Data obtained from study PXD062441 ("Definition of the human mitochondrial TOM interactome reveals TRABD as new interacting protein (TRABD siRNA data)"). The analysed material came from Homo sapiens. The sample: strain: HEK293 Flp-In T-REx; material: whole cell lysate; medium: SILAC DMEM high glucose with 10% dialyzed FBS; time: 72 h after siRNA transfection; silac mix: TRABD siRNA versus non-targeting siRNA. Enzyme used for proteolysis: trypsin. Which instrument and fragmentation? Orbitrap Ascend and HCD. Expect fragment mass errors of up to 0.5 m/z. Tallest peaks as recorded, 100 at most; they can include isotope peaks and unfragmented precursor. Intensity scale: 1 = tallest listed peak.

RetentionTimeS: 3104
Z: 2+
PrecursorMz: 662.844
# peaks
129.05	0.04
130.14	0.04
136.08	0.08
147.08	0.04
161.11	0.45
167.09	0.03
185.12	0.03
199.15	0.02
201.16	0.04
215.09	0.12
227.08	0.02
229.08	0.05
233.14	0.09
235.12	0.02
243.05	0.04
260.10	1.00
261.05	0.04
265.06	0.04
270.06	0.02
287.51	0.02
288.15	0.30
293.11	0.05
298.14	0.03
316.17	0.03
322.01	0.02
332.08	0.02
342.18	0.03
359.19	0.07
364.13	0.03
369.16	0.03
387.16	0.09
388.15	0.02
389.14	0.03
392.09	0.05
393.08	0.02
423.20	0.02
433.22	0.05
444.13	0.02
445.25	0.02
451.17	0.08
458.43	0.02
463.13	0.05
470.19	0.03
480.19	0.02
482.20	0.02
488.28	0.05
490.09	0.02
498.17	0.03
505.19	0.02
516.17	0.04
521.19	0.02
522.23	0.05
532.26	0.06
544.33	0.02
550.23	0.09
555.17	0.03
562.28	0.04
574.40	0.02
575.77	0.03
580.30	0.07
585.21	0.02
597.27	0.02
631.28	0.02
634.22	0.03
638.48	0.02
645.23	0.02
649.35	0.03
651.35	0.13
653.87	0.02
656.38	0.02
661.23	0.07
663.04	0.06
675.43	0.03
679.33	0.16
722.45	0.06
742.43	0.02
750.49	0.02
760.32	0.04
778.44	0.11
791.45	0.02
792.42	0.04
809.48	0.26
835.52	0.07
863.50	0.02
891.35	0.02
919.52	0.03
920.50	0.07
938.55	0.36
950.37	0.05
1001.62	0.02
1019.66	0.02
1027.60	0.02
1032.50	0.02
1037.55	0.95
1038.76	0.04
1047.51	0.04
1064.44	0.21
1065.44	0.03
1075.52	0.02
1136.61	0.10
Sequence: [Carbamidomethyl]-MVVESAYEVIK, 55%; or M[Carbamidomethyl]VVESAYEVIK, 15%
Observed mass: 1323.673 Da
Fragment assignments (best match): y1-18 (129.05); Imm-Y (136.08); y1 (147.08); a1 (161.11); a2 or y2 (260.10); b2-18 (270.06); b2 (288.15); b3-18 (369.16); b3 (387.16); b3 13C (388.15); b4-18 (498.17); b4 (516.17); y5 (651.35); y6 (722.45); y7-18 (791.45); y7-17 (792.42); y7 (809.48); y8-18 (920.50); y8 (938.55); y9 (1037.55); b9-18 (1047.51); y10 (1136.61)